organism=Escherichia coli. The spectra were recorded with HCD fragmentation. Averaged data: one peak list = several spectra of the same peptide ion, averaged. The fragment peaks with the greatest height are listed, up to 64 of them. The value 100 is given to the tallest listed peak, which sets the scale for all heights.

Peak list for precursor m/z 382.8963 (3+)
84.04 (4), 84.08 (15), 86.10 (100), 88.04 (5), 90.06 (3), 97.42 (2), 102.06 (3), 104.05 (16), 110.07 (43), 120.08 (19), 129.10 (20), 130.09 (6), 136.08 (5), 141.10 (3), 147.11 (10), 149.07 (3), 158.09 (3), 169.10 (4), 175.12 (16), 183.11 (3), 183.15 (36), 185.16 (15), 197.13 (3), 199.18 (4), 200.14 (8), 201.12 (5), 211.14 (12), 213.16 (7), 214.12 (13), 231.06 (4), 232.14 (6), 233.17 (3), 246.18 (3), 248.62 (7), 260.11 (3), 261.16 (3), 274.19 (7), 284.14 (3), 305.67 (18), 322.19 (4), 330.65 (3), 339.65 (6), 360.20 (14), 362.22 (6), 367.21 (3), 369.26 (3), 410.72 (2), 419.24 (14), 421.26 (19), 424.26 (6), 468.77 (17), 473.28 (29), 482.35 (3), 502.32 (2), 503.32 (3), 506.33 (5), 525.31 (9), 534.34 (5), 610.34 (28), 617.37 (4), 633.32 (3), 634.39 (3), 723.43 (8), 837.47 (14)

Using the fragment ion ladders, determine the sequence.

In neutral form, the 3+ precursor at m/z 382.8963 has a mass of 1145.667 Da.

Here is the y series, read from the C-terminus and starting from water plus a proton (19.018):
y1 175.12: +156.10 = R
y2 232.14: +57.02 = G
y3 360.20: +128.06 = Q
y4 473.28: +113.08 = L/I
y5 610.34: +137.06 = H
y6 723.43: +113.09 = L/I
y7 837.47: +114.04 = N
MH+ exceeds the last y ion by 309.20, corresponding to a gap that this step does not resolve

From a start of one proton (1.007), the b ions read from the N-terminal end:
b2 211.14: +210.13 = perhaps L/I + P (order unknown)
b4 424.26: +213.12 = perhaps G + R, or N + V (order unknown)

Given the precursor mass, the b ion at 211.14 and the y ion at 837.47 break bonds that are 99.07 apart: V

Sequence with mass gaps: <210.13>VNLHLQGR. I and L are not distinguished.

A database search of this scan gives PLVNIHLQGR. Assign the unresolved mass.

- PL: calculated 210.137, observed 210.13
Its calculated mass is 1145.667 Da, and the precursor gives 1145.667.

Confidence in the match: 99%
Peaks accounted for:
Q-NH3 immonium: 84.04
L/I immonium: 86.10
H immonium: 110.07
y1-NH3+: 158.09
y1+: 175.12
a2+: 183.15
int LV-CO: 185.16
b2+: 211.14
int LV: 213.16
int VN: 214.12
y2+: 232.14
y5++: 305.67
y3+: 360.20
y6++: 362.22
y7-NH3++: 410.72
y7++: 419.24
b4+: 424.26
y8++: 468.77
y4+: 473.28
y9++: 525.31
y5+: 610.34
y6+: 723.43
y7+: 837.47